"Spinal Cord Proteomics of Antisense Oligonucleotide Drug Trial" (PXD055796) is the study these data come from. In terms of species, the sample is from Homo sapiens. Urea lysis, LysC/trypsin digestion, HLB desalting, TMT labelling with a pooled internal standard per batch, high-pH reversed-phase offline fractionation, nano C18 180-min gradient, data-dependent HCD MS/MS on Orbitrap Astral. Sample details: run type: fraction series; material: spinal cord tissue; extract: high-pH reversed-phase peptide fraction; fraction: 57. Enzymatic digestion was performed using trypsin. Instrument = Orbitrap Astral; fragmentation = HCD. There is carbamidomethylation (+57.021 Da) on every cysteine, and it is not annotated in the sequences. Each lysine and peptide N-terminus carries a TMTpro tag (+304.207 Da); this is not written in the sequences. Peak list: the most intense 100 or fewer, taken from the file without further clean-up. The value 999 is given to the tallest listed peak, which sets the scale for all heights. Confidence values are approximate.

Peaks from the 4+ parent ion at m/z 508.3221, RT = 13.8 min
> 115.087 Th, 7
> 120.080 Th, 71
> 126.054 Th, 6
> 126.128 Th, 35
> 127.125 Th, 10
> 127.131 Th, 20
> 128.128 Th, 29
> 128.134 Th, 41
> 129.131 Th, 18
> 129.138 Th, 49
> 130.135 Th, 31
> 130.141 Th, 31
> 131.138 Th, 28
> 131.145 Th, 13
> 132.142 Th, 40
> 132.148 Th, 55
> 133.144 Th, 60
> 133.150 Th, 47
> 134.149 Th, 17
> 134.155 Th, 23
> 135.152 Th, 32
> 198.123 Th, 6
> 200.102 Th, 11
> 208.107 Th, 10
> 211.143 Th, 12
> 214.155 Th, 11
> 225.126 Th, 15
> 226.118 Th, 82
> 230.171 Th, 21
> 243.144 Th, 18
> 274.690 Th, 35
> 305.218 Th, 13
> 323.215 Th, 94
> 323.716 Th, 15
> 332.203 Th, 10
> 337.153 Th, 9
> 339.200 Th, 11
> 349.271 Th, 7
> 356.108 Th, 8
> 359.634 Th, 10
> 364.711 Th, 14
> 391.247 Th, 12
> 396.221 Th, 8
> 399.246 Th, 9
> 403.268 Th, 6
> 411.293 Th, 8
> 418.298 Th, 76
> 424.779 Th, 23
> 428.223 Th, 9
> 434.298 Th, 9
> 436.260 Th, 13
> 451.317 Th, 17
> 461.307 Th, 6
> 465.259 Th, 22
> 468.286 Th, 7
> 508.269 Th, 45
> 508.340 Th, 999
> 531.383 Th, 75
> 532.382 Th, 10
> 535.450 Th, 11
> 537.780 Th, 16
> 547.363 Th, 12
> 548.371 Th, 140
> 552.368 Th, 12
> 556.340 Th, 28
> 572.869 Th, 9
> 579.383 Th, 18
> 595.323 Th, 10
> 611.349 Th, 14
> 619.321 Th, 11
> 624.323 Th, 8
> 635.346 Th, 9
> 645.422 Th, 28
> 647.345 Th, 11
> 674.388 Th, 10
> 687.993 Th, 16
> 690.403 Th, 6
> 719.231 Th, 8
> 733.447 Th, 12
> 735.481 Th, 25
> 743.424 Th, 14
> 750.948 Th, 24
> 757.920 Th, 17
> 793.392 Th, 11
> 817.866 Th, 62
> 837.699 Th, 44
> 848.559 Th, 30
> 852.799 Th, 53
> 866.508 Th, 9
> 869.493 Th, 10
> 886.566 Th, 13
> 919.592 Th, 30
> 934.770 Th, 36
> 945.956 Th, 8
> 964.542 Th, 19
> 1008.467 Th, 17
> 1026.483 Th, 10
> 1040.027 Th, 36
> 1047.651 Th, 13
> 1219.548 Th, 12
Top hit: LLFGIAQPQLPPK, very strong, 99%
Mods: only the fixed ones
Chemical formula: C85[13C]14H162N18[15N]4O22
Theoretical neutral mass: 2029.2585 Da
Backbone bonds with an ion: 10 of 12
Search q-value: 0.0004
Species: Homo sapiens
Order not shown by the fragments: F3-G4, Q9-L10
Annotation:
120.080	F immonium
126.128	reporter ion
127.125	reporter ion
127.131	reporter ion
128.128	reporter ion
128.134	reporter ion
129.131	reporter ion
129.138	reporter ion
130.135	reporter ion
130.141	reporter ion
131.138	reporter ion
131.145	reporter ion
132.142	reporter ion
132.148	reporter ion
133.144	reporter ion
133.150	reporter ion
134.149	reporter ion
134.155	reporter ion
135.152	reporter ion
274.690	y2(2+)
323.215	y3(2+)
323.716	y3(2+) 13C
339.200	int(PQL)
418.298	b1
434.298	y1-17
451.317	y1
531.383	b2
532.382	b2 13C
548.371	y2
556.340	y7(2+)
645.422	y3
735.481	b4
848.559	b5
886.566	y5
919.592	b6
1047.651	b7